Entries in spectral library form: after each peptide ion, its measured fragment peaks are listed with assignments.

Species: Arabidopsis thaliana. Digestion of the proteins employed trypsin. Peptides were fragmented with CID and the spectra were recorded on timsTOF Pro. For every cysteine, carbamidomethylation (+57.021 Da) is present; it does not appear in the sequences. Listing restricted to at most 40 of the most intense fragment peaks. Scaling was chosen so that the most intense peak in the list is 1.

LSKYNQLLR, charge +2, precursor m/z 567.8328
333.20,0.12
373.76,0.10
401.29,0.09 <y3>
406.18,0.10
413.19,0.09
429.19,0.09
435.18,0.12
437.19,0.12
455.26,0.24
458.27,0.12
459.15,0.08
459.26,0.24 <y7-NH3 2+>
467.25,0.18
467.78,0.30 <y7 2+>
488.79,0.11
511.30,0.38 <y8 2+>
512.32,0.08 <y4-NH3>
512.34,0.09
516.28,0.11
516.35,0.15
530.37,0.08
531.78,0.10
543.28,0.19
589.29,0.12 <b5-NH3>
626.37,0.14 <y5-NH3>
643.40,0.47 <y5>
643.43,0.10
659.32,0.14
661.27,0.09
674.37,0.10
720.34,0.09
759.43,0.14
761.34,0.08
806.46,0.96 <y6>
809.48,0.10
832.41,0.08
893.33,0.11
1021.58,0.10 <y8>
1031.60,0.48
1134.63,1.00
Confidence: 0.99

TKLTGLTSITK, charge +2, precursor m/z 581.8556
280.13,0.04
322.23,0.04
325.23,0.07 <b3-H2O>
343.24,0.06 <b3>
367.24,0.06
383.25,0.05
424.22,0.04
445.17,0.05
448.28,0.12 <y4>
452.23,0.04
458.78,0.06 <y9-NH3 2+>
494.24,0.04
505.77,0.06
531.34,0.23 <y10 2+>
536.30,0.05
549.33,0.08 <y5>
552.56,0.05
565.23,0.05
565.27,0.07
573.33,0.06
573.35,0.05 <precursor-NH3 2+>
573.38,0.11
575.35,0.05
615.45,0.04
640.40,0.06
661.01,0.08
663.91,0.04
715.45,0.04 <b7>
719.43,0.11 <y7>
719.47,0.06
727.37,0.05
736.36,0.09
759.45,0.04
802.44,0.08
820.49,0.60 <y8>
915.57,0.07
921.48,0.04
933.57,0.25 <y9>
1162.64,0.11
1162.72,1.00
Confidence: 0.99

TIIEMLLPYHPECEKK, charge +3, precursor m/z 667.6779
243.16,0.04
329.22,0.04
374.18,0.16
381.23,0.04
457.21,0.04
457.29,0.06
459.27,0.09
464.23,0.05 <y7 2+>
521.24,0.05
530.27,0.05
564.28,0.04 <y4>
588.32,0.07 <b5>
590.32,0.04
594.28,0.26 <y9 2+>
594.30,0.06
596.64,0.12
601.35,0.10
634.01,0.04
634.33,0.05
656.00,0.07
701.40,0.16 <b6>
720.38,0.04
755.42,0.05
756.38,0.05
764.39,0.05 <y12-NH3 2+>
773.88,0.09
790.39,0.08 <y6>
790.44,0.04
790.49,0.04
791.38,0.10
860.86,0.04
893.98,0.27
894.95,0.12
1090.52,0.04 <y8>
1187.56,0.58 <y9>
1300.66,0.37 <y10>
1413.75,0.41 <y11>
1544.79,0.36 <y12>
1673.84,1.00 <y13>
1786.92,0.70 <y14>
Confidence: 0.99